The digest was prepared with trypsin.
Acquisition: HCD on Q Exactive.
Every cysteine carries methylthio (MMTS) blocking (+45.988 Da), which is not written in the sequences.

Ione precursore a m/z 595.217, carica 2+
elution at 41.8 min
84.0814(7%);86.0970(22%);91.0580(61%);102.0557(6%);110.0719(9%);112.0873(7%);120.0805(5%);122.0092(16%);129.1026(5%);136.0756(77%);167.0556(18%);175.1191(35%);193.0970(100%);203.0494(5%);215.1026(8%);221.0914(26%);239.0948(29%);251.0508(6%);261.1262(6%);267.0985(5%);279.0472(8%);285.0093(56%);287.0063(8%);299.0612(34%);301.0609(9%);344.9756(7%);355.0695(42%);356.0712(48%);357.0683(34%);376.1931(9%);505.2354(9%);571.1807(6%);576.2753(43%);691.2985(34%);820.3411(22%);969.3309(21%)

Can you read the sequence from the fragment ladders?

Neutral mass 1188.419 Da (precursor m/z 595.217, 2+).

y series, read from the C-terminus, beginning at water plus a proton (19.018):
y1 175.1191: +156.1013 = R
y3 376.1931: +201.0740 = possibly N + S (order not shown)
y4 505.2354: +129.0423 = E
y5 576.2753: +71.0399 = A
y6 691.2985: +115.0232 = D
y7 820.3411: +129.0426 = E
y8 969.3309: +148.9898 = C(+45.99)
Spacing between the final y ion and MH+: 220.10 = possibly G + Y (order not shown)

Result: (220.10 Da)CEDAE(201.0740 Da)R, incomplete where a mass is shown.

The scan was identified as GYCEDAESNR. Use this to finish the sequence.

Gap 220.10 -> GY (220.085)
Gap 201.0740 -> SN (201.075)
Its calculated mass is 1188.418 Da, and the precursor gives 1188.419.

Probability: 0.99
What each peak is: 193.10 is a2; 136.08 is imm. Y; 576.28 is y5; 175.12 is y1; 691.30 is y6; 221.09 is b2; 820.34 is y7; 969.33 is y8; 505.24 is y4; 376.19 is y3; 279.05 is CE internal; 112.09 is imm. R-NH3; 251.05 is CE-CO internal; 102.06 is imm. E